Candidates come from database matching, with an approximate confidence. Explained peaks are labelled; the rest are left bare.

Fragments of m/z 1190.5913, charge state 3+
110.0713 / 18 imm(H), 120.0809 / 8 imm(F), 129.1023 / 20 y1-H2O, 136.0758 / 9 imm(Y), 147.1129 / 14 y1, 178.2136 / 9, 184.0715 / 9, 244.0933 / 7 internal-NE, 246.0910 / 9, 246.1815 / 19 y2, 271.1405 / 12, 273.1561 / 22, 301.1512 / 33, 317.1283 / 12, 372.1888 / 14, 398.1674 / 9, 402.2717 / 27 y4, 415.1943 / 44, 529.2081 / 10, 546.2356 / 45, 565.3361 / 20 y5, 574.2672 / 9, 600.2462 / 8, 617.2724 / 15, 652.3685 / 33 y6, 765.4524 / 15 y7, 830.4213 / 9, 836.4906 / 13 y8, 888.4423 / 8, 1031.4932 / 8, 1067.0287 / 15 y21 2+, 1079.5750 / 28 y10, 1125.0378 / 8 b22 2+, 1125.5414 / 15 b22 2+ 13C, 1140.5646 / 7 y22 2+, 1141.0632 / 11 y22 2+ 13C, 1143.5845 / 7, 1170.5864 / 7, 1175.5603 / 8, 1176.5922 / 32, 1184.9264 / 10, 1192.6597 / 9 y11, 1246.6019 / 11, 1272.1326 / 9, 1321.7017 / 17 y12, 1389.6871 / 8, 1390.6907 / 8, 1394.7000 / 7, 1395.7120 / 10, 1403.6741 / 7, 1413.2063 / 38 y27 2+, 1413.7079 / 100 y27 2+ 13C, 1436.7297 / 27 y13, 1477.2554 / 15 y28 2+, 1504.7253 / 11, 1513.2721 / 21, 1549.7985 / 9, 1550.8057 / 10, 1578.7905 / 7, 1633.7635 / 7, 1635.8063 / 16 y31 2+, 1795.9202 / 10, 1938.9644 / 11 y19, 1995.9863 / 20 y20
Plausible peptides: {"(ac)-TGVN(deam)MAKPVSYVFHGGSGSTIDEINEALSYGVVK": 0.99}
Mods: acetylation on the N-terminus and deamidation on N4
Formula: C158H245N39O53S
Monoisotopic mass: 3568.7396 Da
Intensity explained: 53%
Bond coverage: 18 of 33
Order not shown by the fragments: T1-V3, N4-A6, P8-V12, G16-I21, N25-E26, G31-V32

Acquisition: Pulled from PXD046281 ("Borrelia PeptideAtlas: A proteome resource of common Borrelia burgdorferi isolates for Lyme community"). Derived from Borreliella burgdorferi. Sample details: run type: fraction series; strain: B31-5A4; extract: total proteome, high pH reversed-phase fractionation; fraction: fraction 9.